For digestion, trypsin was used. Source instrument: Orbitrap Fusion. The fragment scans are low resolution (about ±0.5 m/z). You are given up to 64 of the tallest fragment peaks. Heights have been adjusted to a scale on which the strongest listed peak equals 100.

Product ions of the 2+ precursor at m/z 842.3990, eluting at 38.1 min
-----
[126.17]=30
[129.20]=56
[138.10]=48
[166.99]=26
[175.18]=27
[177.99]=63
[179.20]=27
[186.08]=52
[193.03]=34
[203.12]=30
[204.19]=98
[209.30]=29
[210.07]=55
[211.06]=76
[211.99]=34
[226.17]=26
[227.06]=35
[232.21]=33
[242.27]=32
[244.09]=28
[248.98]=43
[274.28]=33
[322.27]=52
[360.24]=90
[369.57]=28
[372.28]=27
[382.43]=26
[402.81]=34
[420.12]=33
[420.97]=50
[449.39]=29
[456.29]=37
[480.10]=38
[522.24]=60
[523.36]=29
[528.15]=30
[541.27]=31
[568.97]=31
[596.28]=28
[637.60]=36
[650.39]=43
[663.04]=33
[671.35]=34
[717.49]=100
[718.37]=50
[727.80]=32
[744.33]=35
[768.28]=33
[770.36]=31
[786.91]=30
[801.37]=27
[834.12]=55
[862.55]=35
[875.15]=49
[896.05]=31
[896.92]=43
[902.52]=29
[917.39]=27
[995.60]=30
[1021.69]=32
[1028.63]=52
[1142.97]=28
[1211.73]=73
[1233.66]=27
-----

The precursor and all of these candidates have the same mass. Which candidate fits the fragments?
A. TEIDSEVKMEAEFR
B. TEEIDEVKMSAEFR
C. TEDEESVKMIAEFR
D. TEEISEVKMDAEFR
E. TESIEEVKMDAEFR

D, namely TEEISEVKMDAEFR. Matching the b and y ions to the spectrum gives 6 for A, 9 for B, 6 for C, 12 for D and 9 for E.

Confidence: 99%
Fragment annotation: 175.18 y(1) | 322.27 y(2) | 522.24 y(4) | 637.60 y(5) | 768.28 y(6) | 995.60 y(8) | 1211.73 y(10) | 663.04 y(11)^2+ | 727.80 y(12)^2+ | 360.24 b(3) | 1233.66 b(11) | 671.35 b(6)-H2O | 203.12 a(2)